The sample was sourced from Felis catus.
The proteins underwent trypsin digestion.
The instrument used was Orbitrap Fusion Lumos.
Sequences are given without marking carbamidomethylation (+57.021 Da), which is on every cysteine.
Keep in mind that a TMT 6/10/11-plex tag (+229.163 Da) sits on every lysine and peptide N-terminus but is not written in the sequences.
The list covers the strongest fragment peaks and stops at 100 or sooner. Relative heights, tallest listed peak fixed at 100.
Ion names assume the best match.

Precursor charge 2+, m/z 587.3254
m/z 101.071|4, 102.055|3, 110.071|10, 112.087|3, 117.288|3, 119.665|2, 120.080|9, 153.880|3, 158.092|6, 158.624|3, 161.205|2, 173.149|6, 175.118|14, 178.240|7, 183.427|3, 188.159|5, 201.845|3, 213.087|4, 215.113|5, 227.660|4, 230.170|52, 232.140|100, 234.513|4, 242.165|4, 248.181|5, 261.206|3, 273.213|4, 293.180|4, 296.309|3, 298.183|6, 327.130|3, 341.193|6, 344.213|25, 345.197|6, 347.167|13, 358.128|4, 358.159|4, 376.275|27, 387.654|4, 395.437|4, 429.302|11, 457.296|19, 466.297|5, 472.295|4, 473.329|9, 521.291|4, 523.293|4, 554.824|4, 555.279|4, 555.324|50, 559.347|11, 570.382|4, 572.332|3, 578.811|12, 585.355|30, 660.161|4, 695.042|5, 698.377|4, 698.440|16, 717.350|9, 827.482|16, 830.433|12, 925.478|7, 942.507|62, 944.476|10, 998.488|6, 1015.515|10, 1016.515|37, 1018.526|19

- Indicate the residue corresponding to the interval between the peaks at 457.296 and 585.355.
  Gap of 128.059 observed, consistent with residue mass 128.059 for glutamine (Q).

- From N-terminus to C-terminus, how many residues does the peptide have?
  8 residues in total.

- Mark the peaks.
  175.118 y1+ +R | 232.140 y2+ +G | 347.167 y3+ +D | 717.350 y6+ +QLE | 830.433 y7+ +I | 344.213 b1+ +N | 457.296 b2+ +I | 585.355 b3+ +Q | 698.440 b4+ +L | 827.482 b5+ +E | 942.507 b6+ +D | 158.092 y1-NH3+ | 215.113 y2-NH3+ | 925.478 b6-NH3+ | 429.302 a2+ | 578.811 precursor-NH3++ | 358.159 int LED | 101.071 imm. Q | 102.055 imm. E | 112.087 imm. R-NH3 | 230.170 cleaved tag

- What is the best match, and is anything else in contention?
  NIQLEDGR
How sure: firm, 99%

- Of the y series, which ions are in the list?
  y1, y2, y3, y6 and y7.

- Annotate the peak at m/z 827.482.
  m/z 827.482 is assigned as b5+, that is, the first 5 residues (NIQLE), charge 1+.